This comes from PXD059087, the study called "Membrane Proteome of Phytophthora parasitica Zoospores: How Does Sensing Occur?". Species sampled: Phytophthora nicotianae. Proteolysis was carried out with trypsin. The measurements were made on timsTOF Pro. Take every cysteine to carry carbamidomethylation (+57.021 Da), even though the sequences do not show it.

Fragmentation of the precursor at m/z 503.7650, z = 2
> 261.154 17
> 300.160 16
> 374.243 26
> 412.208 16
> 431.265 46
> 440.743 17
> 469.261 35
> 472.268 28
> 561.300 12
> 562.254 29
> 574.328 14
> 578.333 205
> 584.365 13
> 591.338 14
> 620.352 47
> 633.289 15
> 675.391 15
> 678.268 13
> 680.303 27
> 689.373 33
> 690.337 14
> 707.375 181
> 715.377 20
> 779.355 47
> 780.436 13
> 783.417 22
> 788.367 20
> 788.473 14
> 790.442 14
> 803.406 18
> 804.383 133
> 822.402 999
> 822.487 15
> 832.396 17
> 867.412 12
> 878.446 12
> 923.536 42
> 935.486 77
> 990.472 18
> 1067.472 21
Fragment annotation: 261.154 y2 | 300.160 b3 | 374.243 y3 | 431.265 y4 | 561.300 y5-NH3 | 578.333 y5 | 633.289 b6 | 689.373 y6-H2O | 707.375 y6 | 804.383 y7-H2O | 822.402 y7 | 935.486 y8
Rank 1: ALDEFGLNK
Conf.: 99%
Mods: none
Calculated monoisotopic mass: 1005.5131 Da
Mass error: +2.3 ppm
Explained intensity: 75%
Bonds covered: 7 of 8
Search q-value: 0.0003
Precursor neutral mass: 1005.515 Da
Order taken from the database: N8-K9